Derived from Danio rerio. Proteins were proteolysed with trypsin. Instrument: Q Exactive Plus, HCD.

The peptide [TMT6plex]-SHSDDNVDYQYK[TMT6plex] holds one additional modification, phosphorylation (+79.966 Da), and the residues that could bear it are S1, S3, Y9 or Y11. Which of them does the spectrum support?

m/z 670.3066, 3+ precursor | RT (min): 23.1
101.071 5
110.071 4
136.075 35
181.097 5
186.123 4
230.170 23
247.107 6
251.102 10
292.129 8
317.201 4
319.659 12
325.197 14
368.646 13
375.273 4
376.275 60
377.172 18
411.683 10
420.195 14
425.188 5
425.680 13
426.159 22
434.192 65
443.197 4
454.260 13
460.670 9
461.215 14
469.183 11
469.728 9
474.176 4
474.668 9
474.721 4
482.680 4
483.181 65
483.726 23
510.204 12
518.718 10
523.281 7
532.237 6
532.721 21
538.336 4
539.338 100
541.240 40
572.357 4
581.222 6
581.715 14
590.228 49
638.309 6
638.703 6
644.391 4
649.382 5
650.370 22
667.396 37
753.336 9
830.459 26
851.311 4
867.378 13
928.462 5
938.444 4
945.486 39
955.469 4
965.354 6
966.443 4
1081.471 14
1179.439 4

The site is S3, and the peptide is written [TMT6plex]-SHS[Phospho]DDNVDYQYK[TMT6plex]. On the basis of b(1) at 317.201 and b(2) at 454.260, the site that fits is S3, not S1. Compatible with b(6)²⁺ at 483.181, b(8)²⁺ at 590.228 and y(5) at 945.486: S3. Not compatible: Y9. Judged by b(6)²⁺ at 483.181, y(2) at 539.338 and b(8)²⁺ at 590.228, the fit is to S3 and not to Y11.

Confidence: 0.99
Peak labels:
| m/z | ion |
|---|---|
| 539.338 | y(2) |
| 483.181 | b(6)²⁺ |
| 434.192 | b(6)-H3PO4²⁺ |
| 376.275 | y(1) |
| 590.228 | b(8)²⁺ |
| 541.240 | b(8)-H3PO4²⁺ |
| 945.486 | y(5) |
| 667.396 | y(3) |
| 136.075 | imm(Y) |
| 830.459 | y(4) |
| 230.170 | whole tag |
| 483.726 | b(7)-H3PO4²⁺ |
| 650.370 | y(3)-NH3 |
| 426.159 | b(5)²⁺ |
| 377.172 | b(5)-H3PO4²⁺ |
| 581.715 | b(8)-NH3²⁺ |
| 1081.471 | b(8)-H3PO4 |
| 368.646 | b(4)²⁺ |
| 454.260 | b(2) |
| 867.378 | b(6)-H3PO4 |
| 319.659 | b(4)-H3PO4²⁺ |
| 474.668 | b(6)-NH3²⁺ |
| 753.336 | b(5)-H3PO4 |
| 292.129 | internal YQ |
| 523.281 | b(3)-H3PO4 |
| 638.309 | b(4)-H3PO4 |
| 581.222 | b(8)-H2O²⁺ |
| 965.354 | b(6) |
| 928.462 | y(5)-NH3 |
| 101.071 | imm(Q) |
| 649.382 | y(3)-H2O |
| 1179.439 | b(8) |
| 474.176 | b(6)-H2O²⁺ |
| 317.201 | b(1) |
| 110.071 | imm(H) |
| 966.443 | b(7)-H3PO4 |
| 851.311 | b(5) |